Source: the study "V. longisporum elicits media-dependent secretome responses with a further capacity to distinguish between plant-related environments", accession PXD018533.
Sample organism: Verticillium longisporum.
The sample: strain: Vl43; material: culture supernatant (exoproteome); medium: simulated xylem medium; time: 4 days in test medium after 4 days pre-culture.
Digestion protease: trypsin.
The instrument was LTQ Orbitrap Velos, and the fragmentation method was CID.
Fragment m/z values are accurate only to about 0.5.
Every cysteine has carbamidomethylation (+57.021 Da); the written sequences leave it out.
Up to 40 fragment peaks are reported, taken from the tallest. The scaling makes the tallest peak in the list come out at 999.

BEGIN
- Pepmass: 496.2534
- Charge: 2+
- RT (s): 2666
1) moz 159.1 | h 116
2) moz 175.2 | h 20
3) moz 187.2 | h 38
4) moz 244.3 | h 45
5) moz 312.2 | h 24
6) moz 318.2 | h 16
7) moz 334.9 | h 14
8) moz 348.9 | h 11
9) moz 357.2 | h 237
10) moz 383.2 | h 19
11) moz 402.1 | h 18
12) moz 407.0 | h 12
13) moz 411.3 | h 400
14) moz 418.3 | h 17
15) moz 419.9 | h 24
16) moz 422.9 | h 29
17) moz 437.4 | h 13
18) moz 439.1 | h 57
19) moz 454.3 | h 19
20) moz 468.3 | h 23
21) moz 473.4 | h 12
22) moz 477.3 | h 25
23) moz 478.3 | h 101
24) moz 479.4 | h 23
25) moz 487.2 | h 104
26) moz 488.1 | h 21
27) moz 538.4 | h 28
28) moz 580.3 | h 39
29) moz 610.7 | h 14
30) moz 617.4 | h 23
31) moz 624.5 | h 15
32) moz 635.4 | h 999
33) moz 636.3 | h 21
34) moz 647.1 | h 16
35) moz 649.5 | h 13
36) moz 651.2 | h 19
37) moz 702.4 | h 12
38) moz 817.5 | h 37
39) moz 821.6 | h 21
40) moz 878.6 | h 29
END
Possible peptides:
1. LGWPTFDR (firm, 99%)
Precursor mass error: -0.1 ppm
Matched intensity: 75%
Order not fixed by the main ion series: T5-D7
Assigned peaks:
175.2  y1
538.4  y4
635.4  y5
821.6  y6
411.3  y6++
878.6  y7
357.2  b3
817.5  b7
617.4  y5-H2O
487.2  parent-H2O++
159.1  W immonium
636.3  y5 13C